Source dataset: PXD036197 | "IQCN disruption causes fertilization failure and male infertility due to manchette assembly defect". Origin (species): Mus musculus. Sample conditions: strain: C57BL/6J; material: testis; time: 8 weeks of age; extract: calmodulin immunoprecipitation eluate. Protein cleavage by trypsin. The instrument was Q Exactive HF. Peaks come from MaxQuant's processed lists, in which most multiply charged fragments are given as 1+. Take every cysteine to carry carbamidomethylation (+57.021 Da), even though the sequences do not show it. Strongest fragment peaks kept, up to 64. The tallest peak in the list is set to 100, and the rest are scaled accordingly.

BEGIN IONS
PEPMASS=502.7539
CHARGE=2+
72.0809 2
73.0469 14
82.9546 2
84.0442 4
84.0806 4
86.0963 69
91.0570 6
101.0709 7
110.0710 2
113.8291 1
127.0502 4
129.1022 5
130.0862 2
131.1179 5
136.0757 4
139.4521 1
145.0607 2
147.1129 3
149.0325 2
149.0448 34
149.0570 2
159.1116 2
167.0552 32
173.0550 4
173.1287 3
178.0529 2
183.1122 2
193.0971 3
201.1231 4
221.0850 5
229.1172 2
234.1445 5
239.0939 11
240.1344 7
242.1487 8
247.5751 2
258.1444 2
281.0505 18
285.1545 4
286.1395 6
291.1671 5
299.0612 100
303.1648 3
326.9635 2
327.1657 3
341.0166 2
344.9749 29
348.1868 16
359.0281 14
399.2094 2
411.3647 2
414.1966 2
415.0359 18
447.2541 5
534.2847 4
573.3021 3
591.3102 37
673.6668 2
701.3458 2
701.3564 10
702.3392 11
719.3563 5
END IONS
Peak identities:
- 147.1129: y1 +K
- 234.1445: y2 +S
- 291.1671: y3 +G
- 348.1868: y4 +G
- 447.2541: y5 +V
- 534.2847: y6 +S
- 591.3102: y7 +G
- 719.3563: y8 +Q
- 173.0550: b2 +GD
- 286.1395: b3 +L
- 414.1966: b4 +Q
- 129.1022: y1-H2O
- 130.0862: y1-NH3
- 573.3021: y7-H2O
- 701.3564: y8-H2O
- 702.3392: y8-NH3
- 145.0607: a2
- 258.1444: a3
- 72.0809: V immonium
- 84.0442: Q-NH3 immonium
- 84.0806: K-NH3 immonium
- 86.0963: L/I immonium
- 101.0709: Q immonium
Sequence: GDLQGSVGGSK
Match probability: 0.99
Chemical formula: C40H69N13O17
Monoisotopic mass: 1003.4934 Da
Mass error: -0.2 ppm
Share of listed intensity explained: 37%
Bonds covered: 9 of 10
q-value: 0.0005
Organism: Mus musculus
Residues the ladder does not order: G1-D2